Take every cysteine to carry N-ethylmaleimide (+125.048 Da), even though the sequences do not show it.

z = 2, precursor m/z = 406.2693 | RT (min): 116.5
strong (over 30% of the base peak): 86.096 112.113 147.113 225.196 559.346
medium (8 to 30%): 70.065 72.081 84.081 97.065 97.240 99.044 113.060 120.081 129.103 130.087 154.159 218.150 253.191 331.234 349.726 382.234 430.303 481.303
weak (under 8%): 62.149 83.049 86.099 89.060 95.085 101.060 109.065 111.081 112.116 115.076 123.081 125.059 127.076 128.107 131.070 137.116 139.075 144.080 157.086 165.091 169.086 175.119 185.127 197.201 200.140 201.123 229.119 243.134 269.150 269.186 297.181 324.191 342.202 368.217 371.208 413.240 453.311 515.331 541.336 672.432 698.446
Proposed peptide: (+26.02)-LLEVLAK (80%) or another sequence or form (20%)
Peak identities: y1 (147.113), y2 (218.150), y3 (331.234), y4 (430.303), y5 (559.346), y6 (672.432), b2 (253.191), b3 (382.234), b4 (481.303), y1-H2O (129.103), y1-NH3 (130.087), y2-H2O (200.140), y2-NH3 (201.123), y5-H2O (541.336), a1 (112.113), a2 (225.196), int(LA) (185.127), int(EV) (229.119), int(LE) (243.134), int(LEV-H2O) (324.191), int(LEV) (342.202), int(EVLA) (413.240), imm V (72.081), imm K-NH3 (84.081), imm L/I (86.096)

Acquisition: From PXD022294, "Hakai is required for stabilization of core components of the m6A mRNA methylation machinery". Taxon: Drosophila melanogaster. Sample conditions: strain: S2R+; material: cells; silac mix: Hakai knockdown (heavy) vs lacZ control knockdown (light), forward. Peptides were produced with trypsin as the protease. For these measurements the instrument was Q Exactive Plus and fragmentation was done by HCD.